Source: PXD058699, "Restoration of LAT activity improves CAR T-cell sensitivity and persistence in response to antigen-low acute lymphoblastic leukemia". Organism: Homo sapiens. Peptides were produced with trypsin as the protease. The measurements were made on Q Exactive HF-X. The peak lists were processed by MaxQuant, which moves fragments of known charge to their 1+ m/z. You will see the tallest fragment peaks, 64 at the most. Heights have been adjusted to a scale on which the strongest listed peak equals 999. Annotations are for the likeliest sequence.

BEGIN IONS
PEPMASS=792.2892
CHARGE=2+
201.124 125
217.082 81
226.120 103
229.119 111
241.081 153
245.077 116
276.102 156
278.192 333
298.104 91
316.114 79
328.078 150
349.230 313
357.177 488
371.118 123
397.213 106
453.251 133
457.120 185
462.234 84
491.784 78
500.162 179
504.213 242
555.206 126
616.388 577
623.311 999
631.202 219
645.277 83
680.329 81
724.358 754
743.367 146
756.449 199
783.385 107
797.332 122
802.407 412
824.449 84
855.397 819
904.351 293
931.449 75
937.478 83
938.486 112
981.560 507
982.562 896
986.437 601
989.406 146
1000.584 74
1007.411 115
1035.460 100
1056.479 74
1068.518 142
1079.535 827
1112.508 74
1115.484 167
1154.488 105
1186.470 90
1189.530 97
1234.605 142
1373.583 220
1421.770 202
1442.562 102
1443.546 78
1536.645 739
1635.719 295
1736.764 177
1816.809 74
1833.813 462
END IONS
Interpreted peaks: 371.12 is b4-H3PO4; 397.21 is y3; 500.16 is b5-H3PO4; 623.31 is y5; 631.20 is b6-H3PO4; 724.36 is y6; 855.40 is y7; 986.44 is y8; 1115.48 is y9
Best hit: AS[Phospho]DDEMMTPESER[Label:13C(6)] [99%]
Modified residues: phosphorylation on S2 and a heavy SILAC label on R13; Formula: C51[13C]6H93N16O30PS2; Monoisotopic mass: 1582.5624 Da; Bonds covered: 6 of 12; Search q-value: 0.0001; Protein match: Zinc finger and BTB domain-containing protein 18 (ZBTB18, Q99592); Species: Homo sapiens